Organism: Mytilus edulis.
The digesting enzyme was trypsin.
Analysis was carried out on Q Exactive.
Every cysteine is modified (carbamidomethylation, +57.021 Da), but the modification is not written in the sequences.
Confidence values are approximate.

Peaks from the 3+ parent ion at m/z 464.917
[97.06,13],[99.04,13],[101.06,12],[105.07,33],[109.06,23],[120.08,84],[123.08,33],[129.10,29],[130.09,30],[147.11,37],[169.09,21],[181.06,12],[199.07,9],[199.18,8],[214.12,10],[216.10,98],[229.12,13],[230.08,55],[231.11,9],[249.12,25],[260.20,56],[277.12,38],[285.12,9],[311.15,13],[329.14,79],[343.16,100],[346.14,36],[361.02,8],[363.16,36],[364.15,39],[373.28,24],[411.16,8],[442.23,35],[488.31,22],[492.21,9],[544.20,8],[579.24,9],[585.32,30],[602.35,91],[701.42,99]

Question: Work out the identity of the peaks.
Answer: 147.11 = y1 +K | 260.20 = y2 +I | 373.28 = y3 +L | 488.31 = y4 +D | 602.35 = y5 +N | 701.42 = y6 +V | 216.10 = b2 +SQ | 363.16 = b3 +F | 492.21 = b4 +E | 579.24 = b5 +S | 129.10 = y1-H2O | 130.09 = y1-NH3 | 585.32 = y5-NH3 | 199.07 = b2-NH3 | 346.14 = b3-NH3 | 214.12 = internal VN | 229.12 = internal DL | 230.08 = internal ND | 249.12 = internal FE-CO | 277.12 = internal FE | 329.14 = internal VND | 343.16 = internal NDL | 364.15 = internal FES | 442.23 = internal IVND | 120.08 = F immonium

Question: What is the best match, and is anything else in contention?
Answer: SQFESIVNDLIK
Reliability: 0.99

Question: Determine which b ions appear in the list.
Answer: b2, b3, b4 and b5.